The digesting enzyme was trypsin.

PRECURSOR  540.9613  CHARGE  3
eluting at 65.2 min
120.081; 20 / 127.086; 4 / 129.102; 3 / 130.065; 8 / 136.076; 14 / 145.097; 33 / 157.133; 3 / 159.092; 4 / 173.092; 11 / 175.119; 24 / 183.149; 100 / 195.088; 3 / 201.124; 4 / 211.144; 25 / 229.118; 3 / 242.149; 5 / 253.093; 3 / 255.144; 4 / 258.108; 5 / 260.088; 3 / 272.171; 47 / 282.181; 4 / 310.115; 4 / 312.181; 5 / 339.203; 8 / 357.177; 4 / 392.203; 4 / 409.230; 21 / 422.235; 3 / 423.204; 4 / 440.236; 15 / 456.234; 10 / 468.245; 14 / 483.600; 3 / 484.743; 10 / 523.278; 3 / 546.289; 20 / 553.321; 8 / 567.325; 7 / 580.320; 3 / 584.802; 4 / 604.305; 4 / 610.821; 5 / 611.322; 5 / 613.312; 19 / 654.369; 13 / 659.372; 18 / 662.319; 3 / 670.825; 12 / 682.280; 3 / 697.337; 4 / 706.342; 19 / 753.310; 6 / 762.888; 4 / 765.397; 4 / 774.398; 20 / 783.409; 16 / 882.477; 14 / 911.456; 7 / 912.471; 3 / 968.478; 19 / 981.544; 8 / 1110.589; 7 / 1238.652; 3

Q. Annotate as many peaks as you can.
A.
175.119: y1
312.181: y2
440.236: y3
553.321: y4
654.369: y5
783.409: y6
882.477: y7
981.544: y8
1110.589: y9
1238.652: y10
483.600: y12+++
173.092: b2
423.204: y3-NH3
765.397: y6-H2O
610.821: y10-H2O++
145.097: a2
242.149: a3
282.181: internal APL
339.203: internal PLQ
357.177: internal QEV
468.245: internal PLQE
611.322: y10-H2O++ isotope

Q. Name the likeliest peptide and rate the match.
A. TAPLQEVVETIQHR
Confidence in the match: 0.99